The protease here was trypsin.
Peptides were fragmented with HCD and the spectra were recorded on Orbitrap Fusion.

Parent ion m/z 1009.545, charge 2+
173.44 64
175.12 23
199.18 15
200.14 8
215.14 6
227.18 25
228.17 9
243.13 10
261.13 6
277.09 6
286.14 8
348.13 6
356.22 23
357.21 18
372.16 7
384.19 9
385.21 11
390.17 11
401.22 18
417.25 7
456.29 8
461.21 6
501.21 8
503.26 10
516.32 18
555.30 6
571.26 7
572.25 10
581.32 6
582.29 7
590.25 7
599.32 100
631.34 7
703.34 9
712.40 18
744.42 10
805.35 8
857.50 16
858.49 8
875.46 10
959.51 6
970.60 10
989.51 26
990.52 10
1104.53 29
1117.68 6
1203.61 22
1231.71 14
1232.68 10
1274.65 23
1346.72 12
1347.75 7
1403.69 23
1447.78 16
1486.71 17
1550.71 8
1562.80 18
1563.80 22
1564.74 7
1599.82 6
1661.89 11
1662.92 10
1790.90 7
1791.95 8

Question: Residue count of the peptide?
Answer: Residues: 17.

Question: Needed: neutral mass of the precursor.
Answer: First m/z − 1.00728, then × 2: 2017.075 Da.

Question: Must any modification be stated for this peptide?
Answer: No, none to report.

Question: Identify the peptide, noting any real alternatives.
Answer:
  VKEVDTDNFLLIDVLER (99%)

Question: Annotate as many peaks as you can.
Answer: y1 at 175.12 | b2 at 228.17 | b3 at 357.21 | y3 at 417.25 | b4 at 456.29 | y4 at 516.32 | y5 at 631.34 | y6 at 744.42 | y7 at 857.50 | y8 at 970.60 | y9 at 1117.68 | y10 at 1231.71 | b11 at 1274.65 | y11 at 1346.72 | y12 at 1447.78 | y13 at 1562.80 | y13 13C at 1563.80 | y14 at 1661.89 | y15 at 1790.90
Apparently also in the isolation window: ILELM(ox)EAVDNYIPTPER, charge 2, m/z 1010.01; its peaks: b2 at 227.18 | b3 at 356.22 | y3 at 401.22 | y5 at 599.32 | y6 at 712.40 | y8 at 989.51 | y9 at 1104.53 | y10 at 1203.61 | y12 at 1403.69 | y13 at 1550.71